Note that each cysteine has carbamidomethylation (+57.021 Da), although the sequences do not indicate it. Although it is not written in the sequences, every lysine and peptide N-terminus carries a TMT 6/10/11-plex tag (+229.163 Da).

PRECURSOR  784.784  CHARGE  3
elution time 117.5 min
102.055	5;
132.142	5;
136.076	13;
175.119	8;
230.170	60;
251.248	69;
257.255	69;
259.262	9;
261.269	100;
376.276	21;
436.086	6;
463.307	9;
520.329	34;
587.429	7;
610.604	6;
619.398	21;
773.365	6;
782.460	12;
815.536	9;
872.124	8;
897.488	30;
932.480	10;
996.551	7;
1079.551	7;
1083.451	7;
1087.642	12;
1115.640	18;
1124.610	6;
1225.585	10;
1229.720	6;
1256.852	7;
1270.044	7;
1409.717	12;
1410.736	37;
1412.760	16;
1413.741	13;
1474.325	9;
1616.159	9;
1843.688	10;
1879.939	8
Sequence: KIDGNEIQVDYVGSK
Confidence in the match: 99%
PTMs: only the fixed ones
Molecular formula: C96[13C]12H177N22[15N]3O32
Calculated mass: 2351.3305 Da
Cleavages seen: 11 of 14
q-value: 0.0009
Order not fixed by the main ion series: I2-D3, G4-E6
Interpreted peaks:
102.055	5 = E immonium;
132.142	5 = none;
136.076	13 = Y immonium;
175.119	8 = none;
230.170	60 = intact tag;
251.248	69 = none;
257.255	69 = none;
259.262	9 = none;
261.269	100 = none;
376.276	21 = y1;
436.086	6 = none;
463.307	9 = y2;
520.329	34 = y3;
587.429	7 = b1;
610.604	6 = none;
619.398	21 = y4;
773.365	6 = none;
782.460	12 = y5;
815.536	9 = b3;
872.124	8 = none;
897.488	30 = y6;
932.480	10 = none;
996.551	7 = y7;
1079.551	7 = none;
1083.451	7 = none;
1087.642	12 = none;
1115.640	18 = b6;
1124.610	6 = y8;
1225.585	10 = none;
1229.720	6 = none;
1256.852	7 = none;
1270.044	7 = none;
1409.717	12 = none;
1410.736	37 = none;
1412.760	16 = none;
1413.741	13 = none;
1474.325	9 = none;
1616.159	9 = none;
1843.688	10 = none;
1879.939	8 = none

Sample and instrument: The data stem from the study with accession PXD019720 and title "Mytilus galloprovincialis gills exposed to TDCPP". In terms of species, the sample is from Mytilus galloprovincialis. The peptides come from proteins digested with trypsin. Note that the instrument was LTQ Orbitrap Elite.